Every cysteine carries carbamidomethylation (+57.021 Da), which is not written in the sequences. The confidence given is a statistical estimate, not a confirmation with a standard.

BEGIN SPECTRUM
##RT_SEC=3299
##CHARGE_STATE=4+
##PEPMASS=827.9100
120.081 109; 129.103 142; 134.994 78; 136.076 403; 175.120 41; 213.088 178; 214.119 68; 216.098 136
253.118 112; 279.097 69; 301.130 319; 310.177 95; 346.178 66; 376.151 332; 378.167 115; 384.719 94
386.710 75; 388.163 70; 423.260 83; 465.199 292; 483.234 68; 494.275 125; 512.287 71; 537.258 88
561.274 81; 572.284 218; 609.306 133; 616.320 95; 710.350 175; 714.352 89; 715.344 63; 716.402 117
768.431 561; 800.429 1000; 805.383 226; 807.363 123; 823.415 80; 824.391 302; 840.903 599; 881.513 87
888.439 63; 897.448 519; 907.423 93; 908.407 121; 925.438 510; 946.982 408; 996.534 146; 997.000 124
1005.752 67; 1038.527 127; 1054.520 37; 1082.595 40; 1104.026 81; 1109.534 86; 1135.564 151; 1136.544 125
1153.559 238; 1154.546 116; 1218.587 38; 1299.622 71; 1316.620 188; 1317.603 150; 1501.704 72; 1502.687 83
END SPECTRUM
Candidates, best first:
1) YHSLAPMYYRGAQAAIVVYDITNTDTFAR selected as M+1 [0.90]
Elemental formula: C150H223N39O44S
Monoisotopic mass: 3306.6132 Da
Intensity explained: 56%
Bond coverage: 16 of 28
Source protein: Ras-related protein Rab-5C (RAB5C, P51148)
Observed mass: 3307.611 Da (M+1 peak)
Residues whose order the peaks leave open: Y1-H2, L4-A5, P6-A14, T26-A28
Peak identities:
- 120.081: immonium F
- 136.076: immonium Y
- 175.120: y(1)+
- 216.098: internal-TN
- 279.097: internal-YD
- 301.130: b(2)+
- 378.167: internal-VYD
- 388.163: b(3)+
- 465.199: internal-TDTF
- 483.234: b(4)-H2O+
- 494.275: y(4)+
- 537.258: b(14)+++
- 572.284: b(5)+
- 609.306: y(5)+
- 710.350: y(6)+
- 805.383: b(14)++
- 807.363: y(7)-NH3+
- 823.415: precursor-NH3++++
- 824.391: y(7)+
- 840.903: b(15)++
- 888.439: b(16)-H2O++
- 897.448: b(16)++
- 907.423: y(8)-H2O+
- 908.407: y(8)-NH3+
- 925.438: y(8)+
- 946.982: b(17)++
- 1038.527: y(9)+
- 1135.564: b(20)++
- 1153.559: y(10)+
- 1316.620: y(11)+

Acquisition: The sample was sourced from Homo sapiens. enzyme=trypsin. Ions fragmented via HCD.